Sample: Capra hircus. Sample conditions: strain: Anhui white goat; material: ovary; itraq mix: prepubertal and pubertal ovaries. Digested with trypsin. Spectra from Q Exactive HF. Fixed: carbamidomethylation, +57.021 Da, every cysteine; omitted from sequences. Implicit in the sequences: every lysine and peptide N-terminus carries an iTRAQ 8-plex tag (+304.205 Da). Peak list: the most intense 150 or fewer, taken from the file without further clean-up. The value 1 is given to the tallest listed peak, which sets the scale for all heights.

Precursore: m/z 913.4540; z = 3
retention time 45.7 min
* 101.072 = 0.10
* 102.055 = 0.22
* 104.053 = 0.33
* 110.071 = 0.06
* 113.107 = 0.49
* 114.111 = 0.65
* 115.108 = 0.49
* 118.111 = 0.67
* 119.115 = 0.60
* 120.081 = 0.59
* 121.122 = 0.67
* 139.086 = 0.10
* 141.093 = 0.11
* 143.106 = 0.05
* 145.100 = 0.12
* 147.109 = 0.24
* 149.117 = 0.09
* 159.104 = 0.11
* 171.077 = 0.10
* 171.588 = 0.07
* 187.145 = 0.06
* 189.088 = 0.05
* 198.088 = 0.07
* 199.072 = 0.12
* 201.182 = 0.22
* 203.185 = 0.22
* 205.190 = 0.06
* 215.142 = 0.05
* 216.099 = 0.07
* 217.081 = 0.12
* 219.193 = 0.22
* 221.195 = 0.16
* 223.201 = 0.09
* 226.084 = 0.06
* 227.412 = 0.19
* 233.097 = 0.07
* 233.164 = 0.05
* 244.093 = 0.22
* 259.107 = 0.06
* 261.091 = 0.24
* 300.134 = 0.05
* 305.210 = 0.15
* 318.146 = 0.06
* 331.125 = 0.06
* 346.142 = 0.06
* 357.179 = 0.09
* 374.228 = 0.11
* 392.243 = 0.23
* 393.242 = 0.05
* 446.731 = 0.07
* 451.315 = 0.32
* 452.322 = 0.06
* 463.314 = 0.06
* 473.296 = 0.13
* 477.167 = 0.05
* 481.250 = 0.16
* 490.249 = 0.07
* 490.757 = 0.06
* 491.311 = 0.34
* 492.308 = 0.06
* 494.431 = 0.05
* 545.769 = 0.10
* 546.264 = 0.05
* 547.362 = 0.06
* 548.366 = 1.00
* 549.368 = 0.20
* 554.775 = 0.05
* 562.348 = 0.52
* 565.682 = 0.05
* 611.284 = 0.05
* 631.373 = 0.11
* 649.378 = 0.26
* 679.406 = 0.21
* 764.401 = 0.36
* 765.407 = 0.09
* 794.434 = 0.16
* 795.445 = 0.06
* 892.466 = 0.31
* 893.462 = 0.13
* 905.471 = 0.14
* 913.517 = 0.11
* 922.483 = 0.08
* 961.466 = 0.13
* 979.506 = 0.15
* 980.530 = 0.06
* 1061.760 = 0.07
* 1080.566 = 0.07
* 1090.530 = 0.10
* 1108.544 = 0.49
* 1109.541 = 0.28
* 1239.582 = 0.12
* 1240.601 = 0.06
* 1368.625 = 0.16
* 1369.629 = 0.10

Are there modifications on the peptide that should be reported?
Reportable modification: yes; deamidation on N5.

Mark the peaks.
451.315 (y1); 548.366 (y2); 679.406 (y3); 794.434 (y4); 922.483 (y5); 392.243 (b1); 491.311 (b2); 562.348 (b3); 649.378 (b4); 764.401 (b5); 892.466 (b6); 979.506 (b7); 1108.544 (b8); 1239.582 (b9); 1368.625 (b10); 905.471 (y5-NH3); 473.296 (b2-H2O); 631.373 (b4-H2O); 1090.530 (b8-H2O); 463.314 (a2); 171.077 (internal ST-H2O); 189.088 (internal ST); 198.088 (internal QS-H2O); 199.072 (internal SE-H2O); 216.099 (internal QS); 217.081 (internal SE); 244.093 (internal N[+0.9840]Q); 261.091 (internal EM); 331.125 (internal SN[+0.9840]Q); 101.072 (imm Q); 102.055 (imm E); 104.053 (imm M); 305.210 (whole tag); 113.107 (reporter); 114.111 (reporter); 115.108 (reporter); 118.111 (reporter); 119.115 (reporter); 121.122 (reporter); 452.322 (y1 M+1); 549.368 (y2 M+1); 765.407 (b5 M+1); 893.462 (b6 M+1); 1109.541 (b8 M+1); 1369.629 (b10 M+1)

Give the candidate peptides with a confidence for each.
SVASN[+0.9840]QSEMEFSTLQDMPK
Estimated confidence: 0.99

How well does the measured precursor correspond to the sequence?
The m/z calculates to 913.4539, so the error is +0.1 ppm.

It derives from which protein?
DBC1/CARP1 catalytically inactive NUDIX hydrolase domain-containing protein (A0A8C2XW05), residues 703 to 721; it is shared, with other genes numbering 2.

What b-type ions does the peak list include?
b1, b2, b3, b4, b5, b6, b7, b8, b9 and b10.

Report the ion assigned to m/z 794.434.
Assignment for m/z 794.434: y4, i.e. the last 4 residues (DMPK), charge 1+.